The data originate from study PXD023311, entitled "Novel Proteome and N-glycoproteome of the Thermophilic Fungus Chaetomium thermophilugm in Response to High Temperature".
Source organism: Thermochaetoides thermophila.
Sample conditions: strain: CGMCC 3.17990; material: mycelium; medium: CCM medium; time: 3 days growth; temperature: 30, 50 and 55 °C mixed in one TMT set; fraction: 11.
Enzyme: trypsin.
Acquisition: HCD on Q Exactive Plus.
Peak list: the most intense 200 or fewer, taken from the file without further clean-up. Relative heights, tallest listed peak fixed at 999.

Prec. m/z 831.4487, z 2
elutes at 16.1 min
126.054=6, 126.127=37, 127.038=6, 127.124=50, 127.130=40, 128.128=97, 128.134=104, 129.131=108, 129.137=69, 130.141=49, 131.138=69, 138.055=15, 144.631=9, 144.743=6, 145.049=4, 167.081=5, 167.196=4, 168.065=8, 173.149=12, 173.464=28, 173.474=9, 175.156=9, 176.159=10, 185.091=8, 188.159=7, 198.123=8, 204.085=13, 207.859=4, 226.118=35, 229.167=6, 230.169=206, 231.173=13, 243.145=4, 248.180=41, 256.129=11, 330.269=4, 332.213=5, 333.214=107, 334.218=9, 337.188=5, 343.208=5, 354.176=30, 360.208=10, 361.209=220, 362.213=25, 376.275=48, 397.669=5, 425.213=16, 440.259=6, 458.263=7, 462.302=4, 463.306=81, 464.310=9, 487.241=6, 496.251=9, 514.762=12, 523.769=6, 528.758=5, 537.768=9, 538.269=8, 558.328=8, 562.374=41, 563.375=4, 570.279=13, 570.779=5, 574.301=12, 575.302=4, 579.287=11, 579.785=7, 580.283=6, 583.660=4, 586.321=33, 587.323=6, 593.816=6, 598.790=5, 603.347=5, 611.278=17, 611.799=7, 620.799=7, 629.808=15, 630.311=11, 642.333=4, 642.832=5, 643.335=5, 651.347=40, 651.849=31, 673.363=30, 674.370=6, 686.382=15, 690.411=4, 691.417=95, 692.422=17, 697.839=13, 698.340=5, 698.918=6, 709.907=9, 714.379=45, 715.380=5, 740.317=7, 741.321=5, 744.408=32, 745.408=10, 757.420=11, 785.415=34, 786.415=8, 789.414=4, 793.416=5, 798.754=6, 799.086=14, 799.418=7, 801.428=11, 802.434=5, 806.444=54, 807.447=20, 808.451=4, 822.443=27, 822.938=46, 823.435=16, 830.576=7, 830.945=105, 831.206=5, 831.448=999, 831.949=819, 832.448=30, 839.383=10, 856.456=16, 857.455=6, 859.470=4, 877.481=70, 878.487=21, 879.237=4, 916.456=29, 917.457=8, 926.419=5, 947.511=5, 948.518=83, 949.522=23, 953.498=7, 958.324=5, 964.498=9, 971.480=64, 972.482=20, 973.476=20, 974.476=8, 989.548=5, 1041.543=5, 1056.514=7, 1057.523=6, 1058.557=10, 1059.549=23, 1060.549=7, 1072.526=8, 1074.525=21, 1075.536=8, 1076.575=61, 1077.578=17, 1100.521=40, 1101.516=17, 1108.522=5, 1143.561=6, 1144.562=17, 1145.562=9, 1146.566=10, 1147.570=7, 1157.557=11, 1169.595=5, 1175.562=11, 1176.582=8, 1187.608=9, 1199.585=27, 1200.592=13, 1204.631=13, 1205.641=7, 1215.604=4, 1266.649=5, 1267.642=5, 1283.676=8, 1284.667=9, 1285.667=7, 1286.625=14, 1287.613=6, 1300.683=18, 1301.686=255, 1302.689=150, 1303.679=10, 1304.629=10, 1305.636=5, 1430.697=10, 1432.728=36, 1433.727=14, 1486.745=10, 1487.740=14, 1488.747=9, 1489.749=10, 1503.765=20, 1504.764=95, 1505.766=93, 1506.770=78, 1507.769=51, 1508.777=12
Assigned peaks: 376.275 (y(1) +K(tmt)); 463.306 (y(2) +S); 562.374 (y(3) +V); 691.417 (y(4) +E); 806.444 (y(5) +D); 877.481 (y(6) +A); 948.518 (y(7) +A); 1076.575 (y(8) +Q); 1204.631 (y(9) +Q); 1301.686 (y(10) +P); 651.347 (y(10)++); 361.209 (b(1) +(tmt)-M); 458.263 (b(2) +P); 586.321 (b(3) +Q); 714.379 (b(4) +Q); 785.415 (b(5) +A); 856.456 (b(6) +A); 971.480 (b(7) +D); 1100.521 (b(8) +E); 1199.585 (b(9) +V); 1286.625 (b(10) +S); 789.414 (y(5)-NH3); 859.470 (y(6)-H2O); 1058.557 (y(8)-H2O); 1059.549 (y(8)-NH3); 1187.608 (y(9)-NH3); 593.816 (y(9)-H2O++); 1283.676 (y(10)-H2O); 1284.667 (y(10)-NH3); 642.832 (y(10)-NH3++); 333.214 (a(1)); 558.328 (a(3)); 686.382 (a(4)); 757.420 (a(5)); 1072.526 (a(8)); 822.443 (parent-H2O++); 822.938 (parent-NH3++); 831.448 (parent++); 198.123 (int PQ-CO); 226.118 (int PQ); 354.176 (int PQQ); 425.213 (int PQQA); 496.251 (int PQQAA); 611.278 (int PQQAAD); 230.169 (whole tag); 126.127 (reporter ion); 127.124 (reporter ion); 127.130 (reporter ion); 128.128 (reporter ion); 128.134 (reporter ion); 129.131 (reporter ion); 129.137 (reporter ion); 130.141 (reporter ion); 131.138 (reporter ion); 231.173 (whole tag 13C); 334.218 (a(1) 13C); 362.213 (b(1) 13C); 464.310 (y(2) 13C); 563.375 (y(3) 13C); 587.323 (b(3) 13C); 643.335 (y(10)-NH3++ 13C); 651.849 (y(10)++ 13C); 692.422 (y(4) 13C); 715.380 (b(4) 13C); 786.415 (b(5) 13C); 807.447 (y(5) 13C); 808.451 (y(5) 13C2); 823.435 (parent-NH3++ 13C); 831.949 (parent++ 13C); 832.448 (parent++ 13C2); 857.455 (b(6) 13C); 878.487 (y(6) 13C); 949.522 (y(7) 13C); 972.482 (b(7) 13C); 1060.549 (y(8)-NH3 13C); 1077.578 (y(8) 13C); 1101.516 (b(8) 13C); 1200.592 (b(9) 13C); 1205.641 (y(9) 13C); 1285.667 (y(10)-NH3 13C); 1302.689 (y(10) 13C)
Putative IDs:
1) (tmt)-MPQQAADEVSK(tmt) [confident]
Theoretical neutral mass: 1660.8860 Da | Backbone bonds with an ion: 10 of 10 | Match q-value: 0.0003